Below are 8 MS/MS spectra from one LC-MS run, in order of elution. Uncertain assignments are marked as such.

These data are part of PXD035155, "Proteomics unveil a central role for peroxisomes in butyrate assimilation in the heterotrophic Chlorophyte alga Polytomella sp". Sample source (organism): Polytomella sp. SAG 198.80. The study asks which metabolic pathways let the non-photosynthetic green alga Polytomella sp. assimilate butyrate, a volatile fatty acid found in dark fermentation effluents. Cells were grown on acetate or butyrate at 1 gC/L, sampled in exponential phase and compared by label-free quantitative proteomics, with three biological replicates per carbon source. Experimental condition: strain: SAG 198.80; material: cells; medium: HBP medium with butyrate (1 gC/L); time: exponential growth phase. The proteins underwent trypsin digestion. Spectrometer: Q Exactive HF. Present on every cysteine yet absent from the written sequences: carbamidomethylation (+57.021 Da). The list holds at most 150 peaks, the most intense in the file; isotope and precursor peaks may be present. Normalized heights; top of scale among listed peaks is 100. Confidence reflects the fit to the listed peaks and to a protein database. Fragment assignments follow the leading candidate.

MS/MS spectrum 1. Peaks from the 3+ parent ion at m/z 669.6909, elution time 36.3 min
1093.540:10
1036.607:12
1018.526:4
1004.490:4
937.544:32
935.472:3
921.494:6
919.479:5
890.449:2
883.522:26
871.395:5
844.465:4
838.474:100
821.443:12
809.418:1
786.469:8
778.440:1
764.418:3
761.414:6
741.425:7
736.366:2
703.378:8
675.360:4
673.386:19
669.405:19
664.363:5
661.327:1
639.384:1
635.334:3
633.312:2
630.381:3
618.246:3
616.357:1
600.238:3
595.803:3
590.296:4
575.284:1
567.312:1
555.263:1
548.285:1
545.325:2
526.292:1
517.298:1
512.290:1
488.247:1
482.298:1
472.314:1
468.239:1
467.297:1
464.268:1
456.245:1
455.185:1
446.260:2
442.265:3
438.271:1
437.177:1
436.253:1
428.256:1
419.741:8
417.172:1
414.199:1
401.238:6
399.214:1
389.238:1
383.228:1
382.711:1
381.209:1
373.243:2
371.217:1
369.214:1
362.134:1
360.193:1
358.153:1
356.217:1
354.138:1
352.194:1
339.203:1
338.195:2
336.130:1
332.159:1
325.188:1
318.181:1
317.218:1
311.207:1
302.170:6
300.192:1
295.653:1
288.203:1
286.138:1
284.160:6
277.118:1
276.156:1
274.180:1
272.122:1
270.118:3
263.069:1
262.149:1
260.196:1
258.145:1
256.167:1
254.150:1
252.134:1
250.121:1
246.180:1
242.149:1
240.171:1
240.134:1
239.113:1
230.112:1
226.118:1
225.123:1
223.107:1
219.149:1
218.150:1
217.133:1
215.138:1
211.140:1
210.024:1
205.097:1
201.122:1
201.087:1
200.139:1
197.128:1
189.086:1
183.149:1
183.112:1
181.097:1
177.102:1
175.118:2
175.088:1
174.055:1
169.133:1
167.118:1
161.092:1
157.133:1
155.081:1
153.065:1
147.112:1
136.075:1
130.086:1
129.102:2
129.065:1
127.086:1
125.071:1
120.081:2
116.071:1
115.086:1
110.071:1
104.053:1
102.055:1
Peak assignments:
102.055 → immonium E
104.053 → immonium M
129.102 → y1-H2O
130.086 → y1-NH3
147.112 → y1
242.149 → IGA internal
260.196 → y2
286.138 → STP internal
295.653 → b5++
300.192 → y3-NH3
317.218 → y3
339.203 → PIGA internal
352.194 → b6++
369.214 → TPIG internal
438.271 → PIGAV internal
442.265 → y9++
446.260 → y4
468.239 → b8++
545.325 → y5
567.312 → PIGAVE internal
590.296 → b5
639.384 → b6-CH4SO
673.386 → y7
703.378 → b6
786.469 → y8
883.522 → y9
935.472 → b8
1004.490 → b9-H2O
Proposed peptides:
  KSVQM(ox)IMTSTPIGAVEGLK isolated at M+1 - 99%
Protein: 3-hydroxyacyl-CoA dehydrogenase (PPAR00522_LOCUS4198, A0A7S0UTE4)
Precursor neutral mass: 2006.051 Da (M+1 peak)

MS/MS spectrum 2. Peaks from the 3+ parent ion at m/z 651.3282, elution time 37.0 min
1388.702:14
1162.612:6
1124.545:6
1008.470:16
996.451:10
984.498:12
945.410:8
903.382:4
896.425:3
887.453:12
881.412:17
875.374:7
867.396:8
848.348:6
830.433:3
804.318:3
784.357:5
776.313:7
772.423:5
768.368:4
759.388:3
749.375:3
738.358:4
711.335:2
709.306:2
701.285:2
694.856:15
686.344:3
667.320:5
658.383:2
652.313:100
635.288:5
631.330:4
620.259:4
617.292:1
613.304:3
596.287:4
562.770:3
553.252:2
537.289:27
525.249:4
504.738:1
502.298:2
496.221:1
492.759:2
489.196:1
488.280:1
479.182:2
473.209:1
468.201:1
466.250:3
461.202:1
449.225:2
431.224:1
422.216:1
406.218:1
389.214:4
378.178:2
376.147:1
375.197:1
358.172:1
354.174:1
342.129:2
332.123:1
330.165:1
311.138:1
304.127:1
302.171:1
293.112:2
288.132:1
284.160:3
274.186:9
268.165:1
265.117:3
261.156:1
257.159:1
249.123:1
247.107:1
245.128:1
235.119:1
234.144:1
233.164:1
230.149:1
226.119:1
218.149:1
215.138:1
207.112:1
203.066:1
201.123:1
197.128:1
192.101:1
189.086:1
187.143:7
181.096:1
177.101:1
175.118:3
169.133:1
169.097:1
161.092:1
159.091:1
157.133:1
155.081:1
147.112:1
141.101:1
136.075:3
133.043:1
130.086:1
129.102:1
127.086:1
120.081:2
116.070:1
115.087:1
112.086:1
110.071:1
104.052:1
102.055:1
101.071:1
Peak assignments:
102.055 → immonium E
120.081 → immonium F
129.102 → y1-H2O
130.086 → y1-NH3
133.043 → immonium C(cam)
136.075 → immonium Y
147.112 → y1
161.092 → a2
189.086 → b2
201.123 → y2-NH3
218.149 → y2
284.160 → b3-H2O
302.171 → b3
378.178 → y3
525.249 → y4
562.770 → y10++
596.287 → y5
613.304 → y11++
667.320 → y6
738.358 → y7
768.368 → y13++
867.396 → y8
996.451 → y9
1124.545 → y10
Proposed peptides:
  STLLFYTKEEAAAFCAK isolated at M+2 - 99%
Protein: NADH dehydrogenase [ubiquinone] iron-sulfur protein 4, mitochondrial (PPAR00522_LOCUS16427, A0A7S0VGQ2)
Precursor neutral mass: 1950.963 Da (M+2 peak)

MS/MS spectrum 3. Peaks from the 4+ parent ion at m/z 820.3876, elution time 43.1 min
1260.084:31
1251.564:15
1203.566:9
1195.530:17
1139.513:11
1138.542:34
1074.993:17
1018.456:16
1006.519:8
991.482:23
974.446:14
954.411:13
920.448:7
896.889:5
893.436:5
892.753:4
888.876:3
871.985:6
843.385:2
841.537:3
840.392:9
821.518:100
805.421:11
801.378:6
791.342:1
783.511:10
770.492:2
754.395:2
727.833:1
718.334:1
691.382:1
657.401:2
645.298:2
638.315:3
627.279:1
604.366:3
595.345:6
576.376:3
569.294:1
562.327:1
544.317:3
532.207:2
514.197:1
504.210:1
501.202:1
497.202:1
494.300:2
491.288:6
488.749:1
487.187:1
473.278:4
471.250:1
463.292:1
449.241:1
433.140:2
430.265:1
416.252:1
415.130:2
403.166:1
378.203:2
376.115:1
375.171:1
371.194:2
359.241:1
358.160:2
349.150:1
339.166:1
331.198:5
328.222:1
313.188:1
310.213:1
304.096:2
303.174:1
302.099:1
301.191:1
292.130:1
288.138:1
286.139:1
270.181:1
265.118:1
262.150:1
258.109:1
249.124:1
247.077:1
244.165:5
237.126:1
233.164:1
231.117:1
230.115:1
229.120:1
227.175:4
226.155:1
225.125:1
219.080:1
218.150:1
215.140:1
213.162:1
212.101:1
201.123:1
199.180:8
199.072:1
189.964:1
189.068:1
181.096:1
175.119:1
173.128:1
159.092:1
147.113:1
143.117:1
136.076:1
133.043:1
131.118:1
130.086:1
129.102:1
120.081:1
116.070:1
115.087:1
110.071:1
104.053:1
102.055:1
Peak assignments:
102.055 → immonium E
104.053 → immonium M
110.071 → immonium H
120.081 → immonium F
129.102 → y1-H2O
130.086 → y1-NH3
133.043 → immonium C(cam)
147.113 → y1
189.068 → MG internal
199.180 → a2
213.162 → VL internal
219.080 → DM-CO internal
226.155 → y2-H2O
227.175 → b2
230.115 → QE-CO internal
244.165 → y2
247.077 → DM internal
258.109 → QE internal
270.181 → GVL internal
288.138 → MGV internal
304.096 → DMG internal
313.188 → y3-H2O
328.222 → a3
331.198 → y3
358.160 → LED internal
371.194 → LQE internal
376.115 → EDM internal
403.166 → DMGV internal
430.265 → y4
433.140 → EDMG internal
471.250 → b4
638.315 → y12++
691.382 → y7
718.334 → y13++
805.421 → y8
840.392 → y22+++
896.889 → y16++
920.448 → y9
954.411 → y17++
974.446 → y26+++
991.482 → y10
1018.456 → y18++
1074.993 → y19++
1138.542 → y11
1139.513 → y20++
1251.564 → y22-NH3++
1260.084 → y22++
Proposed peptides:
  ILEDMGVLQELKDNNECHFADNGGFVSPK isolated at M+2 - 99%
Protein: FAD-binding domain-containing protein (PPAR00522_LOCUS5801, A0A7S0UUD0)
Precursor neutral mass: 3277.521 Da (M+2 peak)

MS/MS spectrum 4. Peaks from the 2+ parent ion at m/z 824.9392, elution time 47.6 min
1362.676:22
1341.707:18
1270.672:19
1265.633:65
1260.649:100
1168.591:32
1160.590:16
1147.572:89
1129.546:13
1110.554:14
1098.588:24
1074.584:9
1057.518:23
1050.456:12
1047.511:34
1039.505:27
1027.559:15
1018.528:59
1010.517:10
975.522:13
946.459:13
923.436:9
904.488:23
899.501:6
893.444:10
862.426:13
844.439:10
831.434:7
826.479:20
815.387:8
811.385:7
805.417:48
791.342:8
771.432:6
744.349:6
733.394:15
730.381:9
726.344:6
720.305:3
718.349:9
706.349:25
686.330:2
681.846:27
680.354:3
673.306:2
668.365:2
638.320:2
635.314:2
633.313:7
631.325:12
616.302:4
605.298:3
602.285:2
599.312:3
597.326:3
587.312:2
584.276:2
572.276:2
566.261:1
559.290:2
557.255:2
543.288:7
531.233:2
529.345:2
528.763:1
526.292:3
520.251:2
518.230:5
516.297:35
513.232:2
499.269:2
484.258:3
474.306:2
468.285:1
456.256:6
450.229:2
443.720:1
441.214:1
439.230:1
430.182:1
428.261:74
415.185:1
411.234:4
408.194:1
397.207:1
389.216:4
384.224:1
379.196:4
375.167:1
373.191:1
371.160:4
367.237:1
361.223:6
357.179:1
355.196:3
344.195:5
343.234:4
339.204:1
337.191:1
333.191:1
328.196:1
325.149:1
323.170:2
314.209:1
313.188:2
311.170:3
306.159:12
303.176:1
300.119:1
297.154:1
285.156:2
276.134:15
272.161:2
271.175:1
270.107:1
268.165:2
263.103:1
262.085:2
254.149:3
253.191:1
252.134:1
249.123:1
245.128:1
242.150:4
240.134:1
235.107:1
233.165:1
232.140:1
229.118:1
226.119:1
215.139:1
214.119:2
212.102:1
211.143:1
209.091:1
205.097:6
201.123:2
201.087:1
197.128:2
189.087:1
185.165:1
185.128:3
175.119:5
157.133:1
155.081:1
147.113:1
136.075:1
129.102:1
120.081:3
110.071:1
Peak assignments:
120.081 → immonium F
136.075 → immonium Y
157.133 → a2
175.119 → y1
185.128 → b2
268.165 → b3-H2O
306.159 → y2
518.230 → y4
631.325 → y5
633.313 → y11++
681.846 → y12++
730.381 → y6
893.444 → y7
1168.591 → y10
1265.633 → y11
1362.676 → y12
Proposed peptides:
  LATPPGAFYVLPDMR isolated at M+1 - 90%
Protein: Aminotransferase class I/classII large domain-containing protein (PPAR00522_LOCUS736, A0A7S0UML8)
Precursor neutral mass: 1647.864 Da (M+1 peak)

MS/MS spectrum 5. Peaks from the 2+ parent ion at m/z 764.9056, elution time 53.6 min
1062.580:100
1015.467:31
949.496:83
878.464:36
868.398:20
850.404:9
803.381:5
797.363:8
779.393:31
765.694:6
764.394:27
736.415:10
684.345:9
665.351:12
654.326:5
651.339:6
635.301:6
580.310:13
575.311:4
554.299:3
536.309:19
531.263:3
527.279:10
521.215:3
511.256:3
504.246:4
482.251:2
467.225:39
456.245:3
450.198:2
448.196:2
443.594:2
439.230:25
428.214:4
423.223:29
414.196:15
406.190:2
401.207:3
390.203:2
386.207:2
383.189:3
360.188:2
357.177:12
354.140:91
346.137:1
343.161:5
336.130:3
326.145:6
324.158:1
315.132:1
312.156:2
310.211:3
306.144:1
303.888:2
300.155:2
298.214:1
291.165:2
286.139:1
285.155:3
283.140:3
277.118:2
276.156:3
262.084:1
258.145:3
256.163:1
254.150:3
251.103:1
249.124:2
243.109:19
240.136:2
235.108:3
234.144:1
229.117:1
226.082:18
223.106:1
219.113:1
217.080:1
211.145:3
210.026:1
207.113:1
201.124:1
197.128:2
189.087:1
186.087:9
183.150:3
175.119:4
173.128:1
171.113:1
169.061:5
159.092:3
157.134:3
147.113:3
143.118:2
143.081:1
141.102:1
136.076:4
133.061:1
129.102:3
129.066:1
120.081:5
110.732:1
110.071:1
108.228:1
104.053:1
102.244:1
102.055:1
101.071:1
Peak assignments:
102.055 → immonium E
120.081 → immonium F
129.102 → y1-H2O
143.118 → AV-CO internal
147.113 → y1
169.061 → b2-NH3
171.113 → AV internal
186.087 → b2
226.082 → b3-NH3
243.109 → b3
249.124 → FE-CO internal
258.145 → y2-H2O
276.156 → y2
277.118 → FE internal
285.155 → AVN internal
298.214 → ILA internal
326.145 → a4
336.130 → b4-H2O
343.161 → VNE internal
354.140 → b4
357.177 → NEI internal
390.203 → EIF internal
414.196 → AVNE internal
423.223 → y3
439.230 → a5
450.198 → b5-NH3
456.245 → VNEI internal
467.225 → b5
504.246 → NEIF internal
536.309 → y4
580.310 → b6
651.339 → b7
665.351 → y5
779.393 → y6
878.464 → y7
949.496 → y8
1062.580 → y9
Proposed peptides:
  ANGQ(-nh3)ILAVNEIFEK - 70%
  AN(-nh3)GQILAVNEIFEK - 5%
These differ only in where the modification sits.
Precursor neutral mass: 1527.797 Da

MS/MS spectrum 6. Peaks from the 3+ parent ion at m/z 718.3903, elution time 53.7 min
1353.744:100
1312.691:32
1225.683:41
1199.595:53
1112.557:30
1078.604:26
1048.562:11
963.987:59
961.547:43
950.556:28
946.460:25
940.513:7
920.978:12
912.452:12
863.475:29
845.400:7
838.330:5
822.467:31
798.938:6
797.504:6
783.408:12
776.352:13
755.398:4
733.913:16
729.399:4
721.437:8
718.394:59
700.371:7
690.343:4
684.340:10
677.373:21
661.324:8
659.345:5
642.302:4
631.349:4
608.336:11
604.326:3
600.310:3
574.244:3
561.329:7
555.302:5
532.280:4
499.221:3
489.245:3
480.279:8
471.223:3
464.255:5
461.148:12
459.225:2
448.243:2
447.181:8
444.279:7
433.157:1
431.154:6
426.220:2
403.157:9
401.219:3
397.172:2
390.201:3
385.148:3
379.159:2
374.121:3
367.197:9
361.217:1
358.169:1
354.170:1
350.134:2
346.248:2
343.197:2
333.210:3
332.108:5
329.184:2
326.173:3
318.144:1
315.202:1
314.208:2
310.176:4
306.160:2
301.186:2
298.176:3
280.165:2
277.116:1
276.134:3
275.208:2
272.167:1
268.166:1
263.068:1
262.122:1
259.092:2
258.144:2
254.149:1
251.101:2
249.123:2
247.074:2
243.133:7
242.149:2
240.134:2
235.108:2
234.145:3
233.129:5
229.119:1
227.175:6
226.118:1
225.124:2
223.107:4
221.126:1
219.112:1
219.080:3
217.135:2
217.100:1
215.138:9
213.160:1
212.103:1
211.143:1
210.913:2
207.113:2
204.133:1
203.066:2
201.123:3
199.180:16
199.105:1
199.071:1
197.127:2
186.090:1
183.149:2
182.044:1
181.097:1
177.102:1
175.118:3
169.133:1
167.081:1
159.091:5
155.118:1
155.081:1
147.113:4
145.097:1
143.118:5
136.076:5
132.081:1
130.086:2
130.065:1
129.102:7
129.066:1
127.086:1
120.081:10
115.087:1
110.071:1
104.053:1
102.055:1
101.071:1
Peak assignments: none
Proposed peptides: unknown
Precursor neutral mass: 2152.149 Da

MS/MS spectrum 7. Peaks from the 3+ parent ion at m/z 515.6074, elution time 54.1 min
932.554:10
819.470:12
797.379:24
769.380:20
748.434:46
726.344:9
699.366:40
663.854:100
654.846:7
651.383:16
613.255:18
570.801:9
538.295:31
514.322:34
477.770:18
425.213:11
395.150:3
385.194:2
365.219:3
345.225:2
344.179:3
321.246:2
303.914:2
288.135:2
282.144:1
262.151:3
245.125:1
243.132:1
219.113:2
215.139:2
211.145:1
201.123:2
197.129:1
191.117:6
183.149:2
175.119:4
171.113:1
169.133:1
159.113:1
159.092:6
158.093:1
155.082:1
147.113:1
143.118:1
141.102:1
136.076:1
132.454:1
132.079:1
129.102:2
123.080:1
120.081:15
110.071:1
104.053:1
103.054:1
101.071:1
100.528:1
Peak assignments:
120.081 → immonium F
136.076 → immonium Y
143.118 → VA-CO internal
158.093 → y1-NH3
171.113 → VA internal
175.119 → y1
183.149 → PL-CO internal
191.117 → a2
211.145 → PL internal
219.113 → b2
245.125 → y2-NH3
262.151 → y2
288.135 → b3-H2O
395.150 → SVAD(na) internal
425.213 → y3
538.295 → y4
570.801 → y10++
613.255 → b6
651.383 → y5
654.846 → y12-H2O++
663.854 → y12++
699.366 → y13++
726.344 → b7
748.434 → y6
769.380 → a8
797.379 → b8
819.470 → y7
932.554 → y8
Proposed peptides:
  FASVADLAPLLYSR + a sodium ion in place of a proton (+21.982 Da) (site open) - 90%
Protein: glycine--tRNA ligase (PPAR00522_LOCUS5943, A0A7S0YAM2)
Precursor neutral mass: 1543.800 Da

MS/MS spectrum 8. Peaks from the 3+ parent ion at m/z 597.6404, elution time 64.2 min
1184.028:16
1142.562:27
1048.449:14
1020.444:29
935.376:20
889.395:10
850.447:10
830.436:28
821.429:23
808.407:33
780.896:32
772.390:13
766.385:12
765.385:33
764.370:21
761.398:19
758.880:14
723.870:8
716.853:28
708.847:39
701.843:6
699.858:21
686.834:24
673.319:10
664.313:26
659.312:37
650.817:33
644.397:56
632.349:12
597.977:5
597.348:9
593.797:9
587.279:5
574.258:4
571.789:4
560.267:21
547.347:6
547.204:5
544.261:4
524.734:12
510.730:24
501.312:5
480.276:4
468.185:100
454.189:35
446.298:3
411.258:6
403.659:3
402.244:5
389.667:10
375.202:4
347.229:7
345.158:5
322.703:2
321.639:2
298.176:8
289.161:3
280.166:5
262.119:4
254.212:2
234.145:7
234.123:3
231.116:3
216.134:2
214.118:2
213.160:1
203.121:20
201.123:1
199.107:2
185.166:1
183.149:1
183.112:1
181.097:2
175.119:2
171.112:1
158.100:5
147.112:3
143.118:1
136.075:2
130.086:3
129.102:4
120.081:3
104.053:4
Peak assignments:
104.053 → immonium M
120.081 → immonium F
129.102 → y1-H2O
130.086 → y1-NH3
136.075 → immonium Y
147.112 → y1
203.121 → a2
216.134 → y2-H2O
231.116 → b2
234.145 → y2
280.166 → VPT-H2O internal
298.176 → VPT internal
322.703 → y6++
345.158 → b3
347.229 → y3
375.202 → NFL internal
411.258 → IVPT internal
446.298 → y4
547.347 → y5
593.797 → y10++
644.397 → y6
723.870 → y12++
772.390 → y13-NH3++
780.896 → y13++
821.429 → y14-H2O++
830.436 → y14++
935.376 → b7
1048.449 → b8
Proposed peptides:
  MVNFLYEIVPTVLSK + a calcium ion in place of two protons (+37.947 Da) (site open) - 90%
Protein: Citrate synthase (PPAR00522_LOCUS15355, A0A6U0X887)
Precursor neutral mass: 1789.899 Da